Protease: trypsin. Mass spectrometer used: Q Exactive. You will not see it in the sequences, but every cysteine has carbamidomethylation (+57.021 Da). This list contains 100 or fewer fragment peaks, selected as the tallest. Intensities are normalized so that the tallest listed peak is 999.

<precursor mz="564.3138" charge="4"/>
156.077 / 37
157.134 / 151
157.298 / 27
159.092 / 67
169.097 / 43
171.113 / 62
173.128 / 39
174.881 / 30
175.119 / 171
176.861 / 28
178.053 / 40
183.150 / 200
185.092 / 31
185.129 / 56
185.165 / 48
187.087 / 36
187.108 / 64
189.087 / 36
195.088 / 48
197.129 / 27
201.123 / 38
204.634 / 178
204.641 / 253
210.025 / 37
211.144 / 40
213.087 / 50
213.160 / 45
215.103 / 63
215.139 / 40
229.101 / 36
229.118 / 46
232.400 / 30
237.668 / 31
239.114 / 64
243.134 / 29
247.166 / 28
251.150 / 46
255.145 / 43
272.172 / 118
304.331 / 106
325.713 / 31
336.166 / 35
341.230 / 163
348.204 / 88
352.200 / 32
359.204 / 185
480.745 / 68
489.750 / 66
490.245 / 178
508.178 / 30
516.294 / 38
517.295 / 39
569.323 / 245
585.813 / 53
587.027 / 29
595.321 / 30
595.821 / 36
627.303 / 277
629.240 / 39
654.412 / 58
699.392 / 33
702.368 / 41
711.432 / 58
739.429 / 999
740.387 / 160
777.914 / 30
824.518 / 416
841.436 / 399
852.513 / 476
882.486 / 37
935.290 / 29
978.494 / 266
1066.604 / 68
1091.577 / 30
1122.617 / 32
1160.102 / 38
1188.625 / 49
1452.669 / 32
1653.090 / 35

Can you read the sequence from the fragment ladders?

A precursor at m/z 564.3138 with charge 4+ means a neutral mass of 2253.226 Da.

y ions, from the C-terminus, starting at water plus a proton (19.018):
y1 175.119: +156.101 = R
y2 272.172: +97.053 = P
y3 359.204: +87.032 = S
y4 490.245: +131.041 = M
y5 627.303: +137.058 = H
y6 740.387: +113.084 = L/I
y7 841.436: +101.049 = T
y8 978.494: +137.058 = H
y9 1091.577: +113.083 = L/I
y10 1188.625: +97.048 = P
From the last y ion to the whole peptide (MH+): 1065.61 = an unresolved gap

b series, reading in from the N-terminus, initial value a proton (1.007):
b2 185.129: +184.122 = a gap (could be A + L/I, in either order)
b3 341.230: +156.101 = R
b5 569.323: +228.093 = a gap (could be D + L/I, or E + V, or M + P, or N + N, in either order)
b7 739.429: +170.106 = a gap (could be A + V, or G + L/I, in either order)
b8 852.513: +113.084 = L/I
b10 1066.604: +214.091 = a gap (could be D + V, in either order)

From these steps alone: <gap 184.122>R<gap 228.093><gap 170.106>L<gap 214.091>PLHTLHMSPR. Each L may be isoleucine.

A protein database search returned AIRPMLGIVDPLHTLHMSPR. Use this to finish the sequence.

AI weighs 184.121, for the gap of 184.122.
PM weighs 228.093, for the gap of 228.093.
LG weighs 170.106, for the gap of 170.106.
VD weighs 214.095, for the gap of 214.091.
The peptide's calculated mass is 2253.224 Da.

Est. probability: 99%
Peak assignments:
m/z 739.429: b7
m/z 852.513: b8
m/z 824.518: a8
m/z 841.436: y7
m/z 627.303: y5
m/z 978.494: y8
m/z 569.323: b5
m/z 183.150: int(PL-CO)
m/z 359.204: y3
m/z 490.245: y4
m/z 175.119: y1
m/z 341.230: b3
m/z 740.387: y6
m/z 157.134: a2
m/z 272.172: y2
m/z 348.204: int(PLH)
m/z 480.745: y8-H2O 2+
m/z 1066.604: b10
m/z 489.750: y8 2+
m/z 187.108: int(VD-CO)
m/z 239.114: int(HT)
m/z 215.103: int(VD)
m/z 171.113: int(LG)
m/z 711.432: a7
m/z 185.129: b2
m/z 585.813: y10-H2O 2+
m/z 213.087: int(DP)
m/z 1188.625: y10
m/z 185.165: int(IV-CO)
m/z 251.150: int(LH)
m/z 213.160: int(IV)
m/z 255.145: y2-NH3
m/z 211.144: int(PL)
m/z 215.139: int(TL)
m/z 229.101: int(PM)
m/z 699.392: int(PLHTLH)
m/z 352.200: int(LHT)
m/z 185.092: int(SP)
m/z 777.914: y14-H2O 2+
m/z 1091.577: y9
m/z 197.129: int(TL-H2O)